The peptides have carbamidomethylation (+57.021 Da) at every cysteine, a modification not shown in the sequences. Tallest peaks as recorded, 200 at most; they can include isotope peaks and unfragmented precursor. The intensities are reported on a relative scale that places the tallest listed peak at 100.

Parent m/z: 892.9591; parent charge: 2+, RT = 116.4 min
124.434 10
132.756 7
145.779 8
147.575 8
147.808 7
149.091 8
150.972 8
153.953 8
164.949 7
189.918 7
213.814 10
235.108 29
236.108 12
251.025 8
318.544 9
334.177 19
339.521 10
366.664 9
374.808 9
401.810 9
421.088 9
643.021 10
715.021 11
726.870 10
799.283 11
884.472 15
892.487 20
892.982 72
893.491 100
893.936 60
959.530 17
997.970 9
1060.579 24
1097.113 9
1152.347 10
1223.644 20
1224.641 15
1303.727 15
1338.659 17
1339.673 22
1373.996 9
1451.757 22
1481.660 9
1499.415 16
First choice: YAVLDYTNSEIIK(+100.02)R
Assignment confidence: 0.40
Also possible: none
Measured neutral mass: 1783.904 Da
Fragment assignments: 235.108 [b2] | 1060.579 [y8] | 1451.757 [y11] | 1339.673 [y10 iso1] | 1223.644 [y9] | 334.177 [b3] | 1338.659 [y10] | 959.530 [y7] | 1224.641 [y9 iso1]

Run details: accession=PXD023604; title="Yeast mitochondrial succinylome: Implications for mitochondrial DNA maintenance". Species sampled: Saccharomyces cerevisiae. The study maps lysine succinylation of proteins in purified mitochondria of Saccharomyces cerevisiae. Mitoplasts from wild type and an LSC1 deletion strain (succinyl-CoA ligase subunit) were analysed in biological triplicates, with anti-succinyllysine enrichment and a protein background aliquot. Recorded for this sample: material: mitochondria (mitoplasts); genotype: wild type; extract: anti-succinyllysine enrichment. Enzyme: trypsin. Fragmentation was carried out by HCD, with LTQ Orbitrap Elite as the instrument.